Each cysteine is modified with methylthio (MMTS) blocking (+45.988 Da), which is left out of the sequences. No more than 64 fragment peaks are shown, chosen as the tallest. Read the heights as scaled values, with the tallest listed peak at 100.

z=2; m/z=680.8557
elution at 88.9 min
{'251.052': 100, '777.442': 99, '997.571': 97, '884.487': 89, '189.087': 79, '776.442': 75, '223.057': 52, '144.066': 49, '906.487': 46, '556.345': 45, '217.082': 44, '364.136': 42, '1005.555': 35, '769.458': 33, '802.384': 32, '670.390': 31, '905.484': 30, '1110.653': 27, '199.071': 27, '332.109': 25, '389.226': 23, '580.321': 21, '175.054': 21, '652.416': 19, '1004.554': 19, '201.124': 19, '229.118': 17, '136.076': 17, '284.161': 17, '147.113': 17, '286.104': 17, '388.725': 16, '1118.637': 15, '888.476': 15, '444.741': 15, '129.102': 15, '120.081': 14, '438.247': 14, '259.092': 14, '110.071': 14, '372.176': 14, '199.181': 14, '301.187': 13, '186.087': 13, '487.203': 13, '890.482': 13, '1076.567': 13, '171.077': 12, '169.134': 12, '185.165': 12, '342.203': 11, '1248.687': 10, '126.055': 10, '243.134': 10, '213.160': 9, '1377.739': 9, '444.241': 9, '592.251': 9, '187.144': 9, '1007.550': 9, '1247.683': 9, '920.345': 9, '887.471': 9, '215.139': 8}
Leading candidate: TCILDVNPQALK
Probability correct: 0.99
Modified residues: only the fixed ones | Elemental formula: C58H101N15O18S2 | Monoisotopic mass: 1359.6890 Da | Intensity explained: 34% | Bond coverage: 7 of 11 | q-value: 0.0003 | Observed mass: 1359.697 Da
Ions assigned: y1-H2O 129.102 | y1 147.113 | a2 223.057 | b2 251.052 | ILD internal 342.203 | b3 364.136 | y5 556.345 | b5 592.251 | y6 670.390 | y7 769.458 | y8 884.487 | y9 997.571 | y10 1110.653

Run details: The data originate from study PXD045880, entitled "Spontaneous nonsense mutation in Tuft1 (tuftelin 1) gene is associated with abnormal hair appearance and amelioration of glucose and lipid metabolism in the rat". Species of origin: Rattus norvegicus. Conditions of this sample: strain: BXH6 recombinant inbred; material: liver; genotype: wild type. Protein digestion was performed with trypsin. The peptide ions were fragmented by HCD; the mass spectrometer was Orbitrap Exploris 480.